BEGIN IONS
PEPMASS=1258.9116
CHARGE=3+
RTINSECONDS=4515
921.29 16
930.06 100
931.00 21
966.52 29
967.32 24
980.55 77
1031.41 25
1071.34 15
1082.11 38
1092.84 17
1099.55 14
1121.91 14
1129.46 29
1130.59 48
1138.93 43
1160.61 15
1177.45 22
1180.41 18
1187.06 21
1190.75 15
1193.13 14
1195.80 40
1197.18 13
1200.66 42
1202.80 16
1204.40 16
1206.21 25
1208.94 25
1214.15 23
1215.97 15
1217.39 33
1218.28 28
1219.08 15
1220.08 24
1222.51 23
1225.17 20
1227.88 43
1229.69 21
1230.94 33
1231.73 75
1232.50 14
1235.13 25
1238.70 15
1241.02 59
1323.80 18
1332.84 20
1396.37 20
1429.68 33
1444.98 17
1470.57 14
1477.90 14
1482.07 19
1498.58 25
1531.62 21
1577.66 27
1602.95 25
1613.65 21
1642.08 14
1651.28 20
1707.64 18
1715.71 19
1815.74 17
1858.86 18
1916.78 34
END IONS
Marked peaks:
930.06  y16^2
966.52  y8
980.55  y17^2
1129.46  y9
1138.93  y20^2
1195.80  y21^2
1200.66  y10
1230.94  b24^2
1323.80  b26^2
1429.68  y12
1498.58  b15
1602.95  y30^2
1613.65  b16
1815.74  b18
1858.86  y16
1916.78  b19
Assignment: ANC[Carbamidomethyl]PQSGGNSNLANLDTTTPNAFDNAYYTNLLSQK (90%)
Molecular formula: C159H244N46O59S
Monoisotopic mass: 3773.7227 Da
Precursor error: -2.6 ppm
Intensity explained: 35%
Observed mass: 3773.713 Da
Residues whose order the peaks leave open: A1-Q5, S6-N14, P20-F23, Y28-K35

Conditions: Only two runs are present: one labelled as a control and one labelled 'PDSSalt', probably a salt treatment or a different sample type. Proteins were cut into peptides with trypsin. Frag. method: CID. Fragments were measured at unit resolution, so match them within 0.5 m/z.